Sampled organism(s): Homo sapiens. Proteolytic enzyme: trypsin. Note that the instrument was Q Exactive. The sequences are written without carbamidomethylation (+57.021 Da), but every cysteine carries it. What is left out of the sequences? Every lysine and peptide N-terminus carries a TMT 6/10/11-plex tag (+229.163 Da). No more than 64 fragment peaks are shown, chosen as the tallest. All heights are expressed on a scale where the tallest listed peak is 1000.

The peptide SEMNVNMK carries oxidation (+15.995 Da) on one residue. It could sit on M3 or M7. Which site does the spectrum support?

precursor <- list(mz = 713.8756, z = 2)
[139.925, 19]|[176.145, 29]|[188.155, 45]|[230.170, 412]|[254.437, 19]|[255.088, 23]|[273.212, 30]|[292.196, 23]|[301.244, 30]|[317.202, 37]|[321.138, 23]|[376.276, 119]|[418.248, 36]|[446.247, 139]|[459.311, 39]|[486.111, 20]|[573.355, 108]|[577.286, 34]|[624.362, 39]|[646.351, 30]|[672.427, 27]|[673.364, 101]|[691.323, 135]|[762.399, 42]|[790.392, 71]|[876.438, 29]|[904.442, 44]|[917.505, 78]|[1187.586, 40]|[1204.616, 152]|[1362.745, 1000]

Modified at M7: SEMNVNM[Oxidation]K. Checked against b(4) at 691.323, b(5) at 790.392 and b(6) at 904.442: M7 fits, no fit for M3.

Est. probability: 99%
Ions assigned: whole tag = 230.170 | b(1) = 317.202 | y(1) = 376.276 | a(2) = 418.248 | b(2) = 446.247 | y(2)-CH4SO = 459.311 | y(3)-CH4SO = 573.355 | b(3) = 577.286 | y(4)-CH4SO = 672.427 | b(4) = 691.323 | a(5) = 762.399 | b(5) = 790.392 | b(6) = 904.442 | y(6)-CH4SO = 917.505